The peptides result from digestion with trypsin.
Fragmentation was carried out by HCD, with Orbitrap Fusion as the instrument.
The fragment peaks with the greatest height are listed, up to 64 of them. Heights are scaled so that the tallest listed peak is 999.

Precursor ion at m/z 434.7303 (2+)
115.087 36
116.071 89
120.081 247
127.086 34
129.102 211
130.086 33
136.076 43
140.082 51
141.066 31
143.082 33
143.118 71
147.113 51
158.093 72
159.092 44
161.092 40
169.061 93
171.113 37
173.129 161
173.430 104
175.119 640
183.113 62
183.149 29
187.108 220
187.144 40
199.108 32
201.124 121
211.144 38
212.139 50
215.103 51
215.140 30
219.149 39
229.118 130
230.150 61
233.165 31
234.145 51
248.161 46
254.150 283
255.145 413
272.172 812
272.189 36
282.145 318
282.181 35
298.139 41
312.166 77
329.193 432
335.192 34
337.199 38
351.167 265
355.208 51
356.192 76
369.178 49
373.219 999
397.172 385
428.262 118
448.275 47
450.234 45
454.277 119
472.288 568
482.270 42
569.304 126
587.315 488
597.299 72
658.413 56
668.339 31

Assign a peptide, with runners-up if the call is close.
(pyro)-QGLDVTPR (very strong)

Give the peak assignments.
m/z 141.066: a(2)
m/z 143.118: internal GL-CO
m/z 158.093: y(1)-NH3
m/z 169.061: b(2)
m/z 171.113: internal GL
m/z 173.129: internal VT-CO
m/z 175.119: y(1)
m/z 183.113: internal VT-H2O
m/z 187.108: internal DV-CO
m/z 199.108: internal TP
m/z 201.124: internal VT
m/z 215.103: internal DV
m/z 229.118: internal LD
m/z 254.150: a(3)
m/z 255.145: y(2)-NH3
m/z 272.172: y(2)
m/z 282.145: b(3)
m/z 355.208: y(3)-H2O
m/z 356.192: y(3)-NH3
m/z 369.178: a(4)
m/z 373.219: y(3)
m/z 397.172: b(4)
m/z 454.277: y(4)-H2O
m/z 472.288: y(4)
m/z 569.304: y(5)-H2O
m/z 587.315: y(5)

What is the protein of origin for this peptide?
Sucrose synthase (SS1, Q42652, Beta vulgaris), residues 269 to 276; it is shared, with other genes numbering 2.

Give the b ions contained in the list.
b2, b3 and b4.

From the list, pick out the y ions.
y1, y2, y3, y4 and y5.

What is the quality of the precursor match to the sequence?
Theoretical m/z 434.7298; mass error +1.2 ppm.